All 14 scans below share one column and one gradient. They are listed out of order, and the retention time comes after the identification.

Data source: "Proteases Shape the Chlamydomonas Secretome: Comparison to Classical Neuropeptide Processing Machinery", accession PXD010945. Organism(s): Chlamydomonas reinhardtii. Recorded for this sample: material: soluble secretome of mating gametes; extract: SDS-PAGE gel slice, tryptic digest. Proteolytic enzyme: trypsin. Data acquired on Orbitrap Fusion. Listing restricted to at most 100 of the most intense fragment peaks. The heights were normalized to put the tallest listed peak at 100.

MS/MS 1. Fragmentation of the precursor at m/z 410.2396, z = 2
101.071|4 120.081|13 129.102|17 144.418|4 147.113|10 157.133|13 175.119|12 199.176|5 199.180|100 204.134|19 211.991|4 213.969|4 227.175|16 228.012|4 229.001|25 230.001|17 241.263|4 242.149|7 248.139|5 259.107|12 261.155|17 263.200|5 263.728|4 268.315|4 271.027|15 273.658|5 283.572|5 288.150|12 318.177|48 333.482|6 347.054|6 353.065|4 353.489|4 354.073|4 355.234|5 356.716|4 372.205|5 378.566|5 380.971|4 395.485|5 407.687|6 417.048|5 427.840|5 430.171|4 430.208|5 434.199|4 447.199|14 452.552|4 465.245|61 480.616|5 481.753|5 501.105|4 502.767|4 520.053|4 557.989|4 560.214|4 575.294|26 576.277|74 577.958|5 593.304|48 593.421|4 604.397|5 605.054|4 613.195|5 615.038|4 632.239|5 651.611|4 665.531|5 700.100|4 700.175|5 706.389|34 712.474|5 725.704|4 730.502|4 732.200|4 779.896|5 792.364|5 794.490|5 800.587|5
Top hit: LLQFGGGK [99%]
Annotation:
m/z 199.180: a2
m/z 576.277: y6-17
m/z 465.245: y5
m/z 318.177: y4
m/z 593.304: y6
m/z 706.389: y7
m/z 204.134: y2
m/z 129.102: y1-18
m/z 261.155: y3
m/z 227.175: b2
m/z 120.081: immonium F
m/z 147.113: y1
m/z 242.149: int(LQ)
m/z 355.234: b3
m/z 101.071: immonium Q
Elution time: 56.5 minutes

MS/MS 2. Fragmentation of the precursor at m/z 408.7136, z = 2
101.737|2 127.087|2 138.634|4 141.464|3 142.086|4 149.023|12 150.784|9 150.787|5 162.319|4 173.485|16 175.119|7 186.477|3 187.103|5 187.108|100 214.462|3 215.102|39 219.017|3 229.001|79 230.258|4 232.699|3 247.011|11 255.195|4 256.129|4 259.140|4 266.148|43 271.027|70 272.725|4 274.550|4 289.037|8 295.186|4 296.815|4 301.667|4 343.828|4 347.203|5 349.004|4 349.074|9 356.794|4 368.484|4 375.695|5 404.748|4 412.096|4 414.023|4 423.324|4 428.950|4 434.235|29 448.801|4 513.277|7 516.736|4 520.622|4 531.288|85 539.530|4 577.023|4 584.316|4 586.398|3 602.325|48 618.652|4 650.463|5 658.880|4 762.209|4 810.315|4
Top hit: DVAPSATR [99%]
Annotation:
m/z 187.108: a2
m/z 531.288: y5
m/z 602.325: y6
m/z 266.148: y5^2+
m/z 215.102: b2
m/z 434.235: y4
m/z 175.119: y1
m/z 513.277: y5-18
m/z 347.203: y3
m/z 259.140: y2-17
m/z 256.129: int(APS)
m/z 584.316: y6-18
m/z 301.667: y6^2+
Elution time: 17.5 minutes

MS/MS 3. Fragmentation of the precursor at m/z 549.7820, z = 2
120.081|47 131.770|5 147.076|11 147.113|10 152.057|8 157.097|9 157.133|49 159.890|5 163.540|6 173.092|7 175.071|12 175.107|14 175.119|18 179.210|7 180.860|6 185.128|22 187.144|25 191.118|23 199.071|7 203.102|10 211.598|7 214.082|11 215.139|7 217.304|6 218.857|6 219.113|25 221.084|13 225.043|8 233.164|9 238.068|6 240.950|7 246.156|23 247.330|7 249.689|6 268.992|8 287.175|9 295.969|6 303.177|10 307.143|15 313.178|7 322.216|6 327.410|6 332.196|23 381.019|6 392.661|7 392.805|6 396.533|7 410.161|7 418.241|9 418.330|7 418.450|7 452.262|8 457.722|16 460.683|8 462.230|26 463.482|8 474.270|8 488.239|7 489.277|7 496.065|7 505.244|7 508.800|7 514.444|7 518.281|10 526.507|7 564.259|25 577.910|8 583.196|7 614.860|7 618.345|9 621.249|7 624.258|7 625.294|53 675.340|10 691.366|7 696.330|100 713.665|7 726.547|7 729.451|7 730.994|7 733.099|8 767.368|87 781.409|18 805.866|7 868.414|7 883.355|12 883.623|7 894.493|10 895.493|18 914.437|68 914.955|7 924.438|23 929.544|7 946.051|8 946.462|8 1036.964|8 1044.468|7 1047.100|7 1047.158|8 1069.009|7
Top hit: ALFAAYSEAR [99%]
Annotation:
m/z 696.330: y6
m/z 767.368: y7
m/z 914.437: y8
m/z 625.294: y5
m/z 157.133: a2
m/z 120.081: immonium F
m/z 462.230: y4
m/z 219.113: int(FA)
m/z 191.118: int(FA-28)
m/z 246.156: y2
m/z 924.438: b9
m/z 332.196: b3
m/z 185.128: b2
m/z 175.119: y1
m/z 457.722: y8^2+
m/z 474.270: b5
Elution time: 69.0 minutes

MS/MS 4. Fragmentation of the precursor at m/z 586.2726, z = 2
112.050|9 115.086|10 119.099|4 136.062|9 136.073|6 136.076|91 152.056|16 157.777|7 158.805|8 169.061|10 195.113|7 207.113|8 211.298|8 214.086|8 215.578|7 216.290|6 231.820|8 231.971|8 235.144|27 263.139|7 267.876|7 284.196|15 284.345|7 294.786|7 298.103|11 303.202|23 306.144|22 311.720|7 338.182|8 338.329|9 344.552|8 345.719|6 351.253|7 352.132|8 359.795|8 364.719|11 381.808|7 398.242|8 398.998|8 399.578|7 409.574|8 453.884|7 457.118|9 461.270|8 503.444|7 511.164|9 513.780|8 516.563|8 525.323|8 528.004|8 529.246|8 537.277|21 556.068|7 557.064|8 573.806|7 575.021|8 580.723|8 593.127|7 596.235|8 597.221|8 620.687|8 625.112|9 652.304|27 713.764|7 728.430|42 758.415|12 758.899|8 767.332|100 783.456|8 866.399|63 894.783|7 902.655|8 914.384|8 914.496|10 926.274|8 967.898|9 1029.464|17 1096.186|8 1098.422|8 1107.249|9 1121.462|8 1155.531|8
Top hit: AAYVDDAQYR [99%]
Annotation:
m/z 767.332: y6
m/z 136.076: immonium Y
m/z 866.399: y7
m/z 652.304: y5
m/z 306.144: b3
m/z 537.277: y4
m/z 1029.464: y8
m/z 115.086: a2
m/z 338.182: y2
Elution time: 41.0 minutes

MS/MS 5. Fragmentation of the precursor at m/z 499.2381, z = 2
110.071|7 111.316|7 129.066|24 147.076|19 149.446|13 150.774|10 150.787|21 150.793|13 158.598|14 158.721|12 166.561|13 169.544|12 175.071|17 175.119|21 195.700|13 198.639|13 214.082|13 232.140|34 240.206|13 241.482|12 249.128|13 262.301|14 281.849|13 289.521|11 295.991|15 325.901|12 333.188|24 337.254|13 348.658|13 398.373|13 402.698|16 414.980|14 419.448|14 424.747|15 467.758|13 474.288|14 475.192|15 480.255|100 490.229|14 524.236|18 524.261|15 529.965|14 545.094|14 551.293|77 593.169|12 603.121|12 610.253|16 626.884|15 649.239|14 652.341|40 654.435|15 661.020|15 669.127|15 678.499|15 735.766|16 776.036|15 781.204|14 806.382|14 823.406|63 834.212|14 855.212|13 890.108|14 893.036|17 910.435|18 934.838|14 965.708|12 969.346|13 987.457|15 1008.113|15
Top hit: SSGNTAFTGR [99%]
Annotation:
m/z 480.255: y4
m/z 551.293: y5
m/z 823.406: y8
m/z 652.341: y6
m/z 232.140: y2
m/z 333.188: y3
m/z 175.119: y1
m/z 147.076: a2
m/z 910.435: y9
m/z 175.071: b2
m/z 806.382: y8-17
m/z 490.229: parent-18^2+
m/z 214.082: b3-18
Elution time: 23.8 minutes

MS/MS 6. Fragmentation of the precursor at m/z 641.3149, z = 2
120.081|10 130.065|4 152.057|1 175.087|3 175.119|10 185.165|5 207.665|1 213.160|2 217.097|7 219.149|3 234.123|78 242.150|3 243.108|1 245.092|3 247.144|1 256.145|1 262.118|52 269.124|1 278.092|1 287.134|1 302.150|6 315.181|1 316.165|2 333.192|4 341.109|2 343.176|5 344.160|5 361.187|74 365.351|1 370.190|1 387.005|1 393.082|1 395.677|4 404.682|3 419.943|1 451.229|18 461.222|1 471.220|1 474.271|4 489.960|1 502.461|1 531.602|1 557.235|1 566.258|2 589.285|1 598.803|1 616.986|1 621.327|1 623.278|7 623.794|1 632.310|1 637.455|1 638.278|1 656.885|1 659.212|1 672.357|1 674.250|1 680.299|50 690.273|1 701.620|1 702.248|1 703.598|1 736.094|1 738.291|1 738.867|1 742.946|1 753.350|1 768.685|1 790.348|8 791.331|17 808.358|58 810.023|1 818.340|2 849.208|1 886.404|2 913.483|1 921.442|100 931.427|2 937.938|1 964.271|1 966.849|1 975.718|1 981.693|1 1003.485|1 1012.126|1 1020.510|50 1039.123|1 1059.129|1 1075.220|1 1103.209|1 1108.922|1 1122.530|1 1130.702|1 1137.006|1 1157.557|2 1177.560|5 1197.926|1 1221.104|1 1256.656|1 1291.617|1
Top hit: NFVIQGGDFER [99%]
Annotation:
m/z 921.442: y8
m/z 234.123: a2
m/z 361.187: b3
m/z 808.358: y7
m/z 262.118: b2
m/z 680.299: y6
m/z 1020.510: y9
m/z 451.229: y3
m/z 791.331: y7-17
m/z 175.119: y1
m/z 120.081: immonium F
m/z 790.348: y7-18
m/z 623.278: y5
m/z 343.176: b3-18
m/z 344.160: b3-17
m/z 185.165: int(VI-28)
m/z 474.271: b4
m/z 395.677: y7-18^2+
m/z 333.192: a3
m/z 245.092: b2-17
m/z 219.149: int(FV-28)
m/z 404.682: y7^2+
m/z 242.150: int(IQ)
m/z 213.160: int(VI)
m/z 566.258: y4
m/z 287.134: y2-17
m/z 247.144: int(FV)
m/z 632.310: parent-18^2+
m/z 1003.485: y9-17
m/z 461.222: y8^2+
m/z 243.108: int(QGG)
Elution time: 76.7 minutes

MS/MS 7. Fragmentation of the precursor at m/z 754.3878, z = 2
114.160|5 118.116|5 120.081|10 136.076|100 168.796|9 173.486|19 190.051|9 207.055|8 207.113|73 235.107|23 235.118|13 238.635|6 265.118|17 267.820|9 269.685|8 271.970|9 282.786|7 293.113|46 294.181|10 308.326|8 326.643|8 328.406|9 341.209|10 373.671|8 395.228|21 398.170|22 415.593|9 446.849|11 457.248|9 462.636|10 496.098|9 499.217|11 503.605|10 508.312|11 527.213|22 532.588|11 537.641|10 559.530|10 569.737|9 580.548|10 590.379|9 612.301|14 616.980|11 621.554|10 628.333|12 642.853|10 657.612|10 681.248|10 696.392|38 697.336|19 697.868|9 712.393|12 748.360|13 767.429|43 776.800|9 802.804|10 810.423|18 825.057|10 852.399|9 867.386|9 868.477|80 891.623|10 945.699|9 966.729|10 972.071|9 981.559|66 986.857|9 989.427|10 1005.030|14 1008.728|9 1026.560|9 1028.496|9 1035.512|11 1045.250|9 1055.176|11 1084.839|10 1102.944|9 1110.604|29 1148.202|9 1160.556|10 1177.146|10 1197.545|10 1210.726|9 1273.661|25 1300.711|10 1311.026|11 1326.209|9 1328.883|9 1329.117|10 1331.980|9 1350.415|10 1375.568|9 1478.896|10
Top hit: AYYELTASTLTFK [99%]
Annotation:
m/z 136.076: immonium Y
m/z 868.477: y8
m/z 207.113: a2
m/z 981.559: y9
m/z 293.113: int(YE)
m/z 767.429: y7
m/z 696.392: y6
m/z 1110.604: y10
m/z 1273.661: y11
m/z 235.107: b2
m/z 527.213: b4
m/z 398.170: b3
m/z 395.228: y3
m/z 265.118: int(YE-28)
m/z 628.333: y11-18^2+
m/z 508.312: y4
m/z 499.217: a4
m/z 120.081: immonium F
m/z 294.181: y2
Elution time: 97.2 minutes

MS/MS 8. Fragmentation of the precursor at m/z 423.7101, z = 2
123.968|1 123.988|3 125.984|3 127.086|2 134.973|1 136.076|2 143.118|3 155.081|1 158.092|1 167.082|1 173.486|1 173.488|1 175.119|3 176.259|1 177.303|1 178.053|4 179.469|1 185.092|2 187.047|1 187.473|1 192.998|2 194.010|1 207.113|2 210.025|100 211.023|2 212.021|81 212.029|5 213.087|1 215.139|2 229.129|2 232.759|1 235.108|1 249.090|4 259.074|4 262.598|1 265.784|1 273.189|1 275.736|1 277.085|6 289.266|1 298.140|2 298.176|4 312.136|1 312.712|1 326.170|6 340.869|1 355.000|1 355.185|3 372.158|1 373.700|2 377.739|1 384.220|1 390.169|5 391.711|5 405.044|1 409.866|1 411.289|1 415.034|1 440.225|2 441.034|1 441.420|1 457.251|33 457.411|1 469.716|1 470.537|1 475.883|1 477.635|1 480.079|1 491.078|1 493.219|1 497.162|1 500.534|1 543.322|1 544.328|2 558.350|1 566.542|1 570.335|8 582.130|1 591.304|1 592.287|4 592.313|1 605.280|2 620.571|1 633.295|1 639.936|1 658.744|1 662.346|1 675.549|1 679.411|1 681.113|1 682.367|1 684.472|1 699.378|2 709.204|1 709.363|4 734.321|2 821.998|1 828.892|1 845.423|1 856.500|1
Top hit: M[+15.9949]ELPANR [98%]
Annotation:
m/z 457.251: y4
m/z 570.335: y5
m/z 277.085: b2
m/z 326.170: b3-64
m/z 391.711: parent-64^2+
m/z 390.169: b3
m/z 259.074: b2-18
m/z 249.090: a2
m/z 175.119: y1
m/z 440.225: y4-17
m/z 229.129: y4^2+
m/z 699.378: y6
m/z 372.158: b3-18
m/z 158.092: y1-17
m/z 213.087: b2-64
Elution time: 22.0 minutes

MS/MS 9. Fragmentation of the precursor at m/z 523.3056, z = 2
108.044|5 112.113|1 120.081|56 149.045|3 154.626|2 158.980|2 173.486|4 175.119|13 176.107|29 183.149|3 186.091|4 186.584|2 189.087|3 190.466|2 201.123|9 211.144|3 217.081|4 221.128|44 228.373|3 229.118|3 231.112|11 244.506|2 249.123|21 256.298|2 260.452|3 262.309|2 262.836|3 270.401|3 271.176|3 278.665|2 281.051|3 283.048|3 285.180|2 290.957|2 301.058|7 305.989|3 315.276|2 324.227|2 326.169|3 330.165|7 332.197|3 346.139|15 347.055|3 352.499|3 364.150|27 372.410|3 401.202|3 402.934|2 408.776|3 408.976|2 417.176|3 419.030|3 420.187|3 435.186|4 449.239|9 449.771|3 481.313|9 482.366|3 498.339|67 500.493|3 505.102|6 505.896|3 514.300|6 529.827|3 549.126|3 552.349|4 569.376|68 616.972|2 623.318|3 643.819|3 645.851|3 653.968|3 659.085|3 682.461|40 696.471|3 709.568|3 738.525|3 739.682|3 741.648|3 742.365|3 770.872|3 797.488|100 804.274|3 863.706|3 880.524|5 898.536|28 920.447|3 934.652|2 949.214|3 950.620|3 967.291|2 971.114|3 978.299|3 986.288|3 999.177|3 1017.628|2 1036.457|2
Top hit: FTDIAPLLR [99%]
Annotation:
m/z 797.488: y7
m/z 569.376: y5
m/z 498.339: y4
m/z 120.081: immonium F
m/z 221.128: a2
m/z 682.461: y6
m/z 898.536: y8
m/z 364.150: b3
m/z 249.123: b2
m/z 346.139: b3-18
m/z 175.119: y1
m/z 231.112: b2-18
m/z 201.123: int(DI-28)
m/z 481.313: y4-17
m/z 330.165: int(TDI)
m/z 514.300: parent-18^2+
m/z 880.524: y8-18
m/z 552.349: y5-17
m/z 217.081: int(TD)
m/z 229.118: int(DI)
m/z 271.176: y2-17
m/z 211.144: int(PL)
m/z 401.202: int(TDIA)
m/z 449.771: y8^2+
m/z 183.149: int(PL-28)
m/z 189.087: int(TD-28)
m/z 324.227: int(PLL)
Elution time: 91.7 minutes

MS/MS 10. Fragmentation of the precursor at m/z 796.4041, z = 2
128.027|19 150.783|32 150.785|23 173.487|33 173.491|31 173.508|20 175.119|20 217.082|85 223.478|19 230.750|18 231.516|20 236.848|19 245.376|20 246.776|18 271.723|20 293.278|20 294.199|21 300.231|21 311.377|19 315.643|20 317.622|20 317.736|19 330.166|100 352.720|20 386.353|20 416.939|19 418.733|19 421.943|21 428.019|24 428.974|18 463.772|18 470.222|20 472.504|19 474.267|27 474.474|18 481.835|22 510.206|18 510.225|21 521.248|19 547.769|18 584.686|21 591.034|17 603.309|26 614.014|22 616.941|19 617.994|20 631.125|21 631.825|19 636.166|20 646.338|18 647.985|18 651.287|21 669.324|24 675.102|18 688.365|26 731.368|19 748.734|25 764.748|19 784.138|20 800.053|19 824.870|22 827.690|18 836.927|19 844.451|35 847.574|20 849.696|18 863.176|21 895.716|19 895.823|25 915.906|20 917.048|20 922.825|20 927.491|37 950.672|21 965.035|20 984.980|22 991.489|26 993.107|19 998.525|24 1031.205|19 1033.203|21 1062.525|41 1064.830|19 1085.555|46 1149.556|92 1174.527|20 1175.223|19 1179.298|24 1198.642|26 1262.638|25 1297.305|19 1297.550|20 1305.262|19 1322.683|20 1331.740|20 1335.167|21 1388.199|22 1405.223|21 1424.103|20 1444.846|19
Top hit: SEILSAM[+15.9949]LQEEGIR [99%]
Annotation:
m/z 330.166: b3
m/z 1149.556: y10
m/z 217.082: b2
m/z 1085.555: y10-64
m/z 1062.525: y9
m/z 927.491: y8-64
m/z 844.451: y7
m/z 474.267: y4
m/z 603.309: y5
m/z 991.489: y8
m/z 1198.642: y11-64
m/z 688.365: y12^2+
m/z 1262.638: y11
m/z 998.525: y9-64
m/z 175.119: y1
m/z 731.368: y6
m/z 631.825: y11^2+
Elution time: 79.0 minutes

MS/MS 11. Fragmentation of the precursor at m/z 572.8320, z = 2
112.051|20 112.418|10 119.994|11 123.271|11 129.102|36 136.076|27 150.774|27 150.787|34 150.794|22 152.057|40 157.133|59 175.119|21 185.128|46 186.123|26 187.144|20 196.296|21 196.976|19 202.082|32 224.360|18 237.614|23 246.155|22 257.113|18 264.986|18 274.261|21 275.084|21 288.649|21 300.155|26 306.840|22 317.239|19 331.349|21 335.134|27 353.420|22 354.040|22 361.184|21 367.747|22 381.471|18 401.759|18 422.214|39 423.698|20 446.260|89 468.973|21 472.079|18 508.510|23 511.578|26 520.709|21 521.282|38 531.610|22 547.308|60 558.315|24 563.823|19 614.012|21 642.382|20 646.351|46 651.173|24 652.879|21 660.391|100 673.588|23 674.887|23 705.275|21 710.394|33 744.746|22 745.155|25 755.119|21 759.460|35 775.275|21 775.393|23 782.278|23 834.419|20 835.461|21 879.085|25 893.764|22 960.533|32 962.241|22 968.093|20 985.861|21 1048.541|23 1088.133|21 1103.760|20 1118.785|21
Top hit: LASNVITPTTK [99%]
Annotation:
m/z 660.391: y6
m/z 446.260: y4
m/z 547.308: y5
m/z 157.133: a2
m/z 185.128: b2
m/z 129.102: y1-18
m/z 759.460: y7
m/z 960.533: y9
m/z 300.155: int(TPT)
m/z 642.382: y6-18
m/z 563.823: parent-18^2+
Elution time: 45.7 minutes

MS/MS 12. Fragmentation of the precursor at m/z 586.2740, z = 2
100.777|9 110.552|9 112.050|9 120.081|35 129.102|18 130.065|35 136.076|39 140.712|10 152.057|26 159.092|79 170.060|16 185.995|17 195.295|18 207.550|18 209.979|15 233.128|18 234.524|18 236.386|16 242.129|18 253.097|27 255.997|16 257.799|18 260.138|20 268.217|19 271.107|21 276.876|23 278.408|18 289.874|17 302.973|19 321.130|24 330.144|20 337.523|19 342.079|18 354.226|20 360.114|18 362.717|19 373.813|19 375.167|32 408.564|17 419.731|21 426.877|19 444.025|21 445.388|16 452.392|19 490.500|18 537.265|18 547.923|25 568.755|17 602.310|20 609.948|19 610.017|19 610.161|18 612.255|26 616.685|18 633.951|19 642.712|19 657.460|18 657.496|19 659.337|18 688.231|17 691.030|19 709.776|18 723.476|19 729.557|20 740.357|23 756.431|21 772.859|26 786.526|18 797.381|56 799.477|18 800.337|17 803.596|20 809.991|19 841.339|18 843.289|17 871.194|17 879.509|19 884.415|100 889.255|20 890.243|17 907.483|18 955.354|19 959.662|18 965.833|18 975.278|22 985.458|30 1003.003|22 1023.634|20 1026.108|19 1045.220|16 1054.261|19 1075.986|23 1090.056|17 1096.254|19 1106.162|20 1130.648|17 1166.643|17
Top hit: WTSPYNFEK [99%]
Annotation:
m/z 884.415: y7
m/z 159.092: immonium W
m/z 797.381: y6
m/z 136.076: immonium Y
m/z 120.081: immonium F
m/z 375.167: b3
m/z 985.458: y8
m/z 260.138: a2
m/z 537.265: y4
m/z 129.102: y1-18
Elution time: 73.2 minutes

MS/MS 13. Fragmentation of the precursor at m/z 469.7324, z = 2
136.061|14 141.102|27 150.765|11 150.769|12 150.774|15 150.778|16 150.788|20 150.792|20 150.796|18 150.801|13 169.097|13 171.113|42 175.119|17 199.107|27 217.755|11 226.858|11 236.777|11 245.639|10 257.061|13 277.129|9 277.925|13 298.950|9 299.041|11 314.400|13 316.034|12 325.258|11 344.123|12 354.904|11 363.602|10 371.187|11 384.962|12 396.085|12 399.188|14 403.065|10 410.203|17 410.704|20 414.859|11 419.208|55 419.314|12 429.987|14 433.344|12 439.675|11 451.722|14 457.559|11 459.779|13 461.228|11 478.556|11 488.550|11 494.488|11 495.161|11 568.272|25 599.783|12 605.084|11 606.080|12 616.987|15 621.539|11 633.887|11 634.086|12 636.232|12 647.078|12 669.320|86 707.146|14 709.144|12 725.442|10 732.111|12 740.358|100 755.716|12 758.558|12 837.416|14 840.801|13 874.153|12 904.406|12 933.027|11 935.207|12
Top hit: TPATEYTR [99%]
Annotation:
m/z 740.358: y6
m/z 669.320: y5
m/z 419.208: y7^2+
m/z 171.113: a2
m/z 199.107: b2
m/z 568.272: y4
m/z 175.119: y1
m/z 410.203: y7-18^2+
m/z 837.416: y7
m/z 399.188: int(PATE)
Elution time: 24.2 minutes

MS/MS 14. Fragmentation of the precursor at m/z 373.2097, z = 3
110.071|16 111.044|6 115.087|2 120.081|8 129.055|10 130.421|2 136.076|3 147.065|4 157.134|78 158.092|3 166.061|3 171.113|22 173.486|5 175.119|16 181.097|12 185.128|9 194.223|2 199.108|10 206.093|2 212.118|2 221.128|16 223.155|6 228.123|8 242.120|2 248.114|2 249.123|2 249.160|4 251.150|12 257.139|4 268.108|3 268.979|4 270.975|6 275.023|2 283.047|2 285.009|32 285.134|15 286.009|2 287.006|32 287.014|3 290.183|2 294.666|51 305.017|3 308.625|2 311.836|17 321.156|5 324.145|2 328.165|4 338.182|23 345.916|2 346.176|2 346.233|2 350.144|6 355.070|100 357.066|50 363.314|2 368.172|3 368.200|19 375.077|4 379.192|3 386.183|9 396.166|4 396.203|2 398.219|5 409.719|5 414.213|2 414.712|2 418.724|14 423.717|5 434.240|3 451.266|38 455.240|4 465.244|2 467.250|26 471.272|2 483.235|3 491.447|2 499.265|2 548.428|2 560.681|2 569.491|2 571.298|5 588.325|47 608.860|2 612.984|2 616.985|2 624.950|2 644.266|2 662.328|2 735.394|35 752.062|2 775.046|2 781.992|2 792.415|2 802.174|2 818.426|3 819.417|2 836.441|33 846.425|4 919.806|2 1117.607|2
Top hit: ALPTFHLYR [99%]
Annotation:
m/z 157.134: a2
m/z 294.666: y4^2+
m/z 588.325: y4
m/z 451.266: y3
m/z 735.394: y5
m/z 836.441: y6
m/z 467.250: y7^2+
m/z 338.182: y2
m/z 171.113: int(PT-28)
m/z 368.200: y5^2+
m/z 311.836: y7^3+
m/z 175.119: y1
m/z 110.071: immonium H
m/z 221.128: int(TF-28)
m/z 285.134: int(FH)
m/z 418.724: y6^2+
m/z 181.097: int(PT-18)
m/z 251.150: int(HL)
m/z 199.108: int(PT)
m/z 386.183: int(TFH)
m/z 185.128: b2
m/z 120.081: immonium F
m/z 223.155: int(HL-28)
m/z 571.298: y4-17
m/z 409.719: y6-18^2+
m/z 398.219: int(FHL)
m/z 321.156: y2-17
m/z 328.165: int(PTF-18)
m/z 257.139: int(FH-28)
m/z 818.426: y6-18
m/z 483.235: int(PTFH)
m/z 136.076: immonium Y
m/z 368.172: int(TFH-18)
m/z 158.092: y1-17
m/z 434.240: y3-17
m/z 414.213: int(HLY)
m/z 346.176: int(PTF)
m/z 249.123: int(TF)
m/z 499.265: int(TFHL)
m/z 819.417: y6-17
Elution time: 81.0 minutes